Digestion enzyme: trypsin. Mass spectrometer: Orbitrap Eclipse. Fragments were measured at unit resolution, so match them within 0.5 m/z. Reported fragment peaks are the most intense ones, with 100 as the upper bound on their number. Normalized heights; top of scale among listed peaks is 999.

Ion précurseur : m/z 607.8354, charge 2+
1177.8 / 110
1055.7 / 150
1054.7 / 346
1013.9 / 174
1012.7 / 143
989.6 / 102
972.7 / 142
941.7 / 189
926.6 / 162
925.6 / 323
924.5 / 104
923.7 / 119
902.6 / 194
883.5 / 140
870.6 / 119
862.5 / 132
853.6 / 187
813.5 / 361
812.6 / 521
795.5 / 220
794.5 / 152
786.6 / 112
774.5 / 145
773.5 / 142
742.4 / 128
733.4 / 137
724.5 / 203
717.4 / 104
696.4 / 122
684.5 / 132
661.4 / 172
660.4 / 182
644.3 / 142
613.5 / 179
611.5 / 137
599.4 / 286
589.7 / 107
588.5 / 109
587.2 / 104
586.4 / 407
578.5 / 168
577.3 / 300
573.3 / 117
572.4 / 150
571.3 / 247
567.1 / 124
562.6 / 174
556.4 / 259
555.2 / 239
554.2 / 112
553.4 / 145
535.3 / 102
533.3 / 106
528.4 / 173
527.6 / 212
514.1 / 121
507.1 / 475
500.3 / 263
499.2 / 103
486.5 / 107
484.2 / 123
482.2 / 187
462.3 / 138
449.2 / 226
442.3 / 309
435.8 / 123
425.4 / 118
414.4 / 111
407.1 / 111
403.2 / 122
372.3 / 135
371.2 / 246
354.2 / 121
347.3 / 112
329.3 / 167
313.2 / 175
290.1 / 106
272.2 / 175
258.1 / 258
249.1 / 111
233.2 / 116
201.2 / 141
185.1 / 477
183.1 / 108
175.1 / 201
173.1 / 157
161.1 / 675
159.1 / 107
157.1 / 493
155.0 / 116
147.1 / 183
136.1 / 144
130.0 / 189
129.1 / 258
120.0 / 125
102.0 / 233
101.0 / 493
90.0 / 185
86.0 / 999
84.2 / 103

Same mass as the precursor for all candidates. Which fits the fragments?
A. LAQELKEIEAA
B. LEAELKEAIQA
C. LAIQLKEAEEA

The answer is LAQELKEIEAA, option A. Per candidate, the matched b and y ions number 16 for A, 9 for B and 3 for C.

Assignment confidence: 99%
Assigned peaks: 90.0 = y1, 161.1 = y2, 290.1 = y3, 403.2 = y4, 660.4 = y6, 773.5 = y7, 902.6 = y8, 185.1 = b2, 313.2 = b3, 442.3 = b4, 812.6 = b7, 925.6 = b8, 1054.7 = b9, 157.1 = a2, 926.6 = b8 M+1, 1055.7 = b9 M+1